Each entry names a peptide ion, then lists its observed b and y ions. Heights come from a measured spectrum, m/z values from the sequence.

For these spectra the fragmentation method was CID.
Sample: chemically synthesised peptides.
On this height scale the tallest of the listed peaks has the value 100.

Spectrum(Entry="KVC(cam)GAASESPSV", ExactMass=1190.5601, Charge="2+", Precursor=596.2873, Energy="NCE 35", data=[
    (205.12, 4, "y2"),
    (228.17, 3, "b2"),
    (294.15, 1, "b6 2+"),
    (302.17, 53, "y3"),
    (388.20, 7, "b3"),
    (389.20, 31, "y4"),
    (402.19, 1, "b8 2+"),
    (445.22, 3, "b4"),
    (445.71, 3, "b9 2+"),
    (494.23, 9, "b10 2+"),
    (516.26, 19, "b5"),
    (518.25, 6, "y5"),
    (537.75, 38, "b11 2+"),
    (587.30, 74, "b6"),
    (605.28, 12, "y6"),
    (674.33, 9, "b7"),
    (676.31, 16, "y7"),
    (747.35, 3, "y8"),
    (803.37, 44, "b8"),
    (804.37, 25, "y9"),
    (890.40, 100, "b9"),
    (964.40, 9, "y10"),
    (987.46, 1, "b10"),
    (1063.47, 1, "y11"),
    (1074.49, 3, "b11")
])

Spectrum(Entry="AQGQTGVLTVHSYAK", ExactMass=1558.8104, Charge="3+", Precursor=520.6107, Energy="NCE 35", data=[
    (147.11, 1, "y1"),
    (191.11, 1, "y3 2+"),
    (200.10, 12, "b2"),
    (218.15, 1, "y2"),
    (234.63, 1, "y4 2+"),
    (257.12, 1, "b3"),
    (303.16, 1, "y5 2+"),
    (352.69, 1, "y6 2+"),
    (381.21, 1, "y3"),
    (385.18, 1, "b4"),
    (403.21, 3, "y7 2+"),
    (459.76, 5, "y8 2+"),
    (468.25, 3, "y4"),
    (486.23, 1, "b5"),
    (509.29, 90, "y9 2+"),
    (537.80, 7, "y10 2+"),
    (543.25, 1, "b6"),
    (546.79, 1, "b11 2+"),
    (588.32, 14, "y11 2+"),
    (590.31, 1, "b12 2+"),
    (605.30, 3, "y5"),
    (642.32, 1, "b7"),
    (652.35, 5, "y12 2+"),
    (671.84, 6, "b13 2+"),
    (680.86, 100, "y13 2+"),
    (704.37, 1, "y6"),
    (707.36, 1, "b14 2+"),
    (744.89, 1, "y14 2+"),
    (755.40, 1, "b8"),
    (805.42, 3, "y7"),
    (856.45, 1, "b9"),
    (918.50, 2, "y8"),
    (955.52, 1, "b10"),
    (1017.57, 1, "y9"),
    (1074.59, 1, "y10"),
    (1175.64, 1, "y11"),
    (1179.61, 1, "b12")
])

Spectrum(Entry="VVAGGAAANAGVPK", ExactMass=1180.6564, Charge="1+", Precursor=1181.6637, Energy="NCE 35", data=[
    (343.23, 1, "y3"),
    (384.22, 1, "b5"),
    (400.26, 4, "y4"),
    (455.26, 5, "b6"),
    (471.29, 8, "y5"),
    (526.30, 9, "b7"),
    (585.34, 15, "y6"),
    (597.34, 12, "b8"),
    (656.37, 12, "y7"),
    (711.38, 12, "b9"),
    (727.41, 11, "y8"),
    (782.42, 34, "b10"),
    (798.45, 4, "y9"),
    (839.44, 64, "b11"),
    (855.47, 7, "y10"),
    (912.49, 18, "y11"),
    (938.51, 100, "b12"),
    (983.53, 26, "y12"),
    (1035.56, 6, "b13"),
    (1082.60, 2, "y13")
])

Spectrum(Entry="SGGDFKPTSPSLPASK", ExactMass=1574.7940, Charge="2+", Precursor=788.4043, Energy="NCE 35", data=[
    (234.14, 1, "y2"),
    (305.18, 1, "y3"),
    (317.11, 3, "b4"),
    (395.69, 1, "b8 2+"),
    (402.23, 23, "y4"),
    (464.18, 18, "b5"),
    (492.77, 1, "y10 2+"),
    (515.32, 3, "y5"),
    (531.25, 1, "b11 2+"),
    (556.82, 4, "y11 2+"),
    (587.79, 1, "b12 2+"),
    (592.27, 7, "b6"),
    (602.35, 1, "y6"),
    (630.35, 12, "y12 2+"),
    (636.32, 1, "b13 2+"),
    (687.87, 1, "y13 2+"),
    (689.33, 2, "b7"),
    (699.40, 13, "y7"),
    (715.35, 1, "b15 2+"),
    (716.38, 2, "y14 2+"),
    (744.89, 1, "y15 2+"),
    (877.41, 8, "b9"),
    (887.48, 3, "y9"),
    (974.46, 1, "b10"),
    (984.54, 100, "y10"),
    (1061.49, 2, "b11"),
    (1112.63, 8, "y11"),
    (1174.57, 26, "b12"),
    (1259.70, 1, "y12"),
    (1271.63, 1, "b13"),
    (1342.66, 3, "b14"),
    (1374.73, 1, "y13"),
    (1429.70, 2, "b15")
])